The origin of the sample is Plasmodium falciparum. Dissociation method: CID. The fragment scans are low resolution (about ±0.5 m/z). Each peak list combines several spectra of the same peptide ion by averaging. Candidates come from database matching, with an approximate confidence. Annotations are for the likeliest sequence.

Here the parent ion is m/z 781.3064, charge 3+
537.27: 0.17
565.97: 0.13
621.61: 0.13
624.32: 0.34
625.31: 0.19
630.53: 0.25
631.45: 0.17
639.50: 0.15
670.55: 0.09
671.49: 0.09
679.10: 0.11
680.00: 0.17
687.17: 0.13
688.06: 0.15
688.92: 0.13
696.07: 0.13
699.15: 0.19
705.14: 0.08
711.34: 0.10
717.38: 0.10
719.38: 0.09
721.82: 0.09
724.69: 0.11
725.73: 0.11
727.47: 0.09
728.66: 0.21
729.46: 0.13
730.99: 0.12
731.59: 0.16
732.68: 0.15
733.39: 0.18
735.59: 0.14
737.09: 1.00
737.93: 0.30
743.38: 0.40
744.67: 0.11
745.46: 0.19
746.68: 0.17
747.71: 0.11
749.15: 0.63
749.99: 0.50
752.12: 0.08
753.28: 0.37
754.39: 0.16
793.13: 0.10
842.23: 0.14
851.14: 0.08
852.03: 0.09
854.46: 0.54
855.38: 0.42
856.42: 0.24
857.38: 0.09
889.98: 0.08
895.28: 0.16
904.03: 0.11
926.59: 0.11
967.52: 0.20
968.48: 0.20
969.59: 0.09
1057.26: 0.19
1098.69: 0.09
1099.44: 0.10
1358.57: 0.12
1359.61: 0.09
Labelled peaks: y4 = 537.27; y5 = 624.32; y6 = 753.28; y7 = 854.46; y8 = 967.52; y11 2+ = 670.55; b9-H2O = 1099.44; b11-H3PO4 2+ = 639.50; b12-H3PO4 2+ = 696.07; y6 13C = 754.39
First choice: ETT(ph)C(cam)SKESNEELTESC(cam)ETK (35%); else ET(ph)TC(cam)SKESNEELTESC(cam)ETK (30%); else ETTC(cam)S(ph)KESNEELTESC(cam)ETK (25%)